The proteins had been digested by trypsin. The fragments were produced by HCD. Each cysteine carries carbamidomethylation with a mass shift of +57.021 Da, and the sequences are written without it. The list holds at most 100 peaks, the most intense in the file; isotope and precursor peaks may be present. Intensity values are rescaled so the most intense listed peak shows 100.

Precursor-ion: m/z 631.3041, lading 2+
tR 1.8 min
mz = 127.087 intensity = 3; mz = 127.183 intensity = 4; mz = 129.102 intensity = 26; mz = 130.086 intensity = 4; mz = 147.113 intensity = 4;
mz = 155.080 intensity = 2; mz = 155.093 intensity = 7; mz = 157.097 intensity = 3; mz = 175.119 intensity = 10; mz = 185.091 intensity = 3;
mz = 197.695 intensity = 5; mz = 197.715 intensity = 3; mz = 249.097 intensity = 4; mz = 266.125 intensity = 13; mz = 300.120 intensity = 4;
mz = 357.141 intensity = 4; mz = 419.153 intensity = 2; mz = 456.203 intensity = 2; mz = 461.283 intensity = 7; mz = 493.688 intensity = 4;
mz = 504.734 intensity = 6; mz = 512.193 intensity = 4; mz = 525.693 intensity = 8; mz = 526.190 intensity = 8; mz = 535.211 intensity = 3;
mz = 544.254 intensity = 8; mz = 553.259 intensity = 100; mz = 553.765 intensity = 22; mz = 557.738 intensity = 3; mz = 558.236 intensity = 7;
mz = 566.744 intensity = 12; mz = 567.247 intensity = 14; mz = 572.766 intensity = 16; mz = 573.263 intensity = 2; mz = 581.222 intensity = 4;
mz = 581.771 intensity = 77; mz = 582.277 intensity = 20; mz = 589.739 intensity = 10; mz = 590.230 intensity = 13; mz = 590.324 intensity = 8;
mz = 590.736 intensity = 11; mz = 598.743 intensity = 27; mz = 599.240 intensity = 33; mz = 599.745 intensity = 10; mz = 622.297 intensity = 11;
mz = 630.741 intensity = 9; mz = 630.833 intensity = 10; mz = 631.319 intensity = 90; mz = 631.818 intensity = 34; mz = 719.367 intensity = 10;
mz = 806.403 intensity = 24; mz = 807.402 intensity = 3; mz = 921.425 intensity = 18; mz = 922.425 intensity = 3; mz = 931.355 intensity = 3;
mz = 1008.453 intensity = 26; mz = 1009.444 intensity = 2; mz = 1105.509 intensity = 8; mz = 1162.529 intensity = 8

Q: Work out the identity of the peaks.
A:
int. GP-CO 127.087
a2+ 129.102
int. GP 155.080
b2+ 157.097
y1+ 175.119
int. PS 185.091
int. PSD 300.120
int. GPSD 357.141
b5+ 456.203
y4+ 461.283
y9++ 504.734
b11++ 544.254
y10++ 553.259
y10++ isotope 553.765
y11-H2O++ 572.766
y11-H2O++ isotope 573.263
y11++ 581.771
y11++ isotope 582.277
y5+ 590.324
precursor-H2O++ 622.297
y6+ 719.367
y7+ 806.403
y7+ isotope 807.402
y8+ 921.425
y8+ isotope 922.425
y9+ 1008.453
y10+ 1105.509
y11+ 1162.529

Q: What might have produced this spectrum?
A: VGPSDSEEASKR - very high

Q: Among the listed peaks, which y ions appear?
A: y1, y4, y5, y6, y7, y8, y9, y10 and y11.